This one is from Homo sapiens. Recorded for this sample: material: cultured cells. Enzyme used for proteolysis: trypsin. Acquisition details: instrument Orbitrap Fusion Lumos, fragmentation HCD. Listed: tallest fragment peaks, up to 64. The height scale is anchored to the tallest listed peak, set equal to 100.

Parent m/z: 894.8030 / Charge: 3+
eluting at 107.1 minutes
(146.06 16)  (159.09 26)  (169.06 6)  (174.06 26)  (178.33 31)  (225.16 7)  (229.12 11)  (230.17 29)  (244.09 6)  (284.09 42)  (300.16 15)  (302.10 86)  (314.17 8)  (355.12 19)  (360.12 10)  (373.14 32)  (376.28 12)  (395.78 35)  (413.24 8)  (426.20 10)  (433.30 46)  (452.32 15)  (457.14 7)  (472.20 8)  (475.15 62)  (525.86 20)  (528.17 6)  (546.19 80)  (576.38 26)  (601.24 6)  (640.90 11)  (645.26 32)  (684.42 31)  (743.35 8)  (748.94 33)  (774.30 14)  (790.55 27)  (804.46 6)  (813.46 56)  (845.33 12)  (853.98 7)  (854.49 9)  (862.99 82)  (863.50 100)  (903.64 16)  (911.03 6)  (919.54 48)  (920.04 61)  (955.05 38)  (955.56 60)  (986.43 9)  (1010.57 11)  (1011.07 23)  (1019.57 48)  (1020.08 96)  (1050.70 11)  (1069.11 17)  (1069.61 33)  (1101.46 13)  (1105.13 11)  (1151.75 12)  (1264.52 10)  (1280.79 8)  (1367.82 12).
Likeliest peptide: [Acetyl]-MEGDAVEAIVEESETFIK[TMT6plex]GK[TMT6plex] - confident
Theoretical neutral mass: 2681.3875 Da
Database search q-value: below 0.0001
Source protein: Transcriptional repressor CTCF (CTCF, P49711)
Neutral mass: 2681.387 Da
Annotation: 146.06 is a1; 174.06 is b1; 229.12 is internal VE; 230.17 is whole tag; 244.09 is internal GDA; 284.09 is internal EGD-H2O; 300.16 is internal AVE; 302.10 is internal EGD; 314.17 is internal EAI; 360.12 is b3; 373.14 is internal EGDA; 376.28 is y1; 395.78 is y3^2+; 413.24 is internal VEAI; 433.30 is y2; 452.32 is y4^2+; 457.14 is b4-H2O; 475.15 is b4; 525.86 is y5^2+; 528.17 is b5-H2O; 546.19 is b5; 576.38 is y6^2+; 640.90 is y7^2+; 645.26 is b6; 684.42 is y8^2+; 748.94 is y9^2+; 774.30 is b7; 790.55 is y3; 804.46 is y10-H2O^2+; 813.46 is y10^2+; 845.33 is b8; 853.98 is y11-H2O^2+; 854.49 is y11-H2O^2+ M+1; 862.99 is y11^2+; 863.50 is y11^2+ M+1; 903.64 is y4; 911.03 is y12-NH3^2+; 919.54 is y12^2+; 920.04 is y12^2+ M+1; 955.05 is y13^2+; 955.56 is y13^2+ M+1; 1010.57 is y14-H2O^2+; 1011.07 is y14-NH3^2+; 1019.57 is y14^2+; 1020.08 is y14^2+ M+1; 1050.70 is y5; 1069.11 is y15^2+; 1069.61 is y15^2+ M+1; 1151.75 is y6; 1280.79 is y7; 1367.82 is y8